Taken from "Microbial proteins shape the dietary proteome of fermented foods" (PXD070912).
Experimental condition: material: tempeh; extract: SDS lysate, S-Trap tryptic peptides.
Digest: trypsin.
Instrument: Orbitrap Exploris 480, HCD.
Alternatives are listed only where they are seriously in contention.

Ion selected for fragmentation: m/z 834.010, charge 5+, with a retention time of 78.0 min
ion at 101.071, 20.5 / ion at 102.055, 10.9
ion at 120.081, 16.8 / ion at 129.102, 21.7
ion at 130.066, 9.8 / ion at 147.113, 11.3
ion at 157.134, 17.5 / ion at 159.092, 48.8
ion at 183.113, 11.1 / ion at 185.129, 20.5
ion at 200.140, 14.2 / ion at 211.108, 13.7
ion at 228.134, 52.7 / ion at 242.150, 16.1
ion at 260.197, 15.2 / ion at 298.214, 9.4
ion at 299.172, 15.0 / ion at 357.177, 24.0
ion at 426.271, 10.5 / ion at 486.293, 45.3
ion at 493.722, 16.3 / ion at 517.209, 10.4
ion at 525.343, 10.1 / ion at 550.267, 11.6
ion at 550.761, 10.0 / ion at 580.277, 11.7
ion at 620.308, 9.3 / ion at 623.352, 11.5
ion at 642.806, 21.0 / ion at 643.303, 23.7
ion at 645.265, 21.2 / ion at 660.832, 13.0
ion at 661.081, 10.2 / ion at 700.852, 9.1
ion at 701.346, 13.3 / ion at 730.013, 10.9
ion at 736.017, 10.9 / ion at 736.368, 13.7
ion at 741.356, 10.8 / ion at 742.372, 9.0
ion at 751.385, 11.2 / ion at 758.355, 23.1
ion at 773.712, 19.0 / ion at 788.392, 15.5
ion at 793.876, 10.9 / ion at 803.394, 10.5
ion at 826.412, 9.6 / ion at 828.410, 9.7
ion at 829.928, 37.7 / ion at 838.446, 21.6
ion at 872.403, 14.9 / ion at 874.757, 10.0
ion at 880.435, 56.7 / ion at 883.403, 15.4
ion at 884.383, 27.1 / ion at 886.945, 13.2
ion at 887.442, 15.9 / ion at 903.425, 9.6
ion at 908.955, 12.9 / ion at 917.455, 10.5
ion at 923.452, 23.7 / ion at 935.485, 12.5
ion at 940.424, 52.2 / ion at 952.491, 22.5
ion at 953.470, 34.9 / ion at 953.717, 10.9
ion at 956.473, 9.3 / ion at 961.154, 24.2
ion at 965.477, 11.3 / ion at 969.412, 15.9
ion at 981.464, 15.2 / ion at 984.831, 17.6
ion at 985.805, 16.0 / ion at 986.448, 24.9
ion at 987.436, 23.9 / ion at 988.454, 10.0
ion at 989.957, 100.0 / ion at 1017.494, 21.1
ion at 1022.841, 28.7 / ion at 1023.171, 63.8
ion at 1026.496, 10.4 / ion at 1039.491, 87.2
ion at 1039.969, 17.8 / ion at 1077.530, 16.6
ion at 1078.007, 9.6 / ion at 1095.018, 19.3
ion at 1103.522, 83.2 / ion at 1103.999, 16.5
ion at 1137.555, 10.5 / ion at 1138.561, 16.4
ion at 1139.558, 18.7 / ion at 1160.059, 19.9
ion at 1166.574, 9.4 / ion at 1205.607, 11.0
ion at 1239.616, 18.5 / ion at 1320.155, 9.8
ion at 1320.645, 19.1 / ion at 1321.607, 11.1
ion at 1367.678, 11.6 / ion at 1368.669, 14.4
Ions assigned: no assignments
Ranked matches: not identified